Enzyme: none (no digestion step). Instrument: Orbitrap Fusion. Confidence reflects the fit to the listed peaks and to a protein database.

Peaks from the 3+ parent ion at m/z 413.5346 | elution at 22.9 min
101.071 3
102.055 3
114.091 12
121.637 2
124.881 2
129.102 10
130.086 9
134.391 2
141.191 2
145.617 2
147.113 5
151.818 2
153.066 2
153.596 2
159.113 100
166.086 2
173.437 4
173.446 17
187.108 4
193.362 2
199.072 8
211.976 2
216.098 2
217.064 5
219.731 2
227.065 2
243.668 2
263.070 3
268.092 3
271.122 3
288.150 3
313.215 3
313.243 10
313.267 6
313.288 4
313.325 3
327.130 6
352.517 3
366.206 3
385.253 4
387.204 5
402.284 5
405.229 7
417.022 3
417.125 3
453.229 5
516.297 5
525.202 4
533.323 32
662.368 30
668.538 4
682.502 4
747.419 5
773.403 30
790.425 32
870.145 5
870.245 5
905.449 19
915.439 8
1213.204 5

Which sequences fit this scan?
SVM[+15.9949]DQEMRVK
Estimated confidence: 0.99

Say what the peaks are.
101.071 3 Imm-Q
102.055 3 Imm-E
114.091 12 none
121.637 2 none
124.881 2 none
129.102 10 y1-H2O
130.086 9 y1-NH3
134.391 2 none
141.191 2 none
145.617 2 none
147.113 5 y1
151.818 2 none
153.066 2 none
153.596 2 none
159.113 100 a2
166.086 2 none
173.437 4 none
173.446 17 none
187.108 4 b2
193.362 2 none
199.072 8 none
211.976 2 none
216.098 2 none
217.064 5 none
219.731 2 none
227.065 2 none
243.668 2 none
263.070 3 internal M[+15.9949]D
268.092 3 none
271.122 3 none
288.150 3 internal MR
313.215 3 none
313.243 10 none
313.267 6 none
313.288 4 none
313.325 3 none
327.130 6 none
352.517 3 none
366.206 3 none
385.253 4 y3-NH3
387.204 5 y6-NH3(2+)
402.284 5 y3
405.229 7 none
417.022 3 none
417.125 3 none
453.229 5 y7(2+)
516.297 5 y4-NH3
525.202 4 none
533.323 32 y4
662.368 30 y5
668.538 4 none
682.502 4 none
747.419 5 none
773.403 30 y6-NH3
790.425 32 y6
870.145 5 none
870.245 5 none
905.449 19 y7
915.439 8 none
1213.204 5 none

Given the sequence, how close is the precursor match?
The calculated value is m/z 413.5338, and the resulting error is +2.0 ppm.

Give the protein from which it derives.
Mitotic spindle assembly checkpoint protein MAD1 (MAD1L1, Q9Y6D9), residues 172 to 181.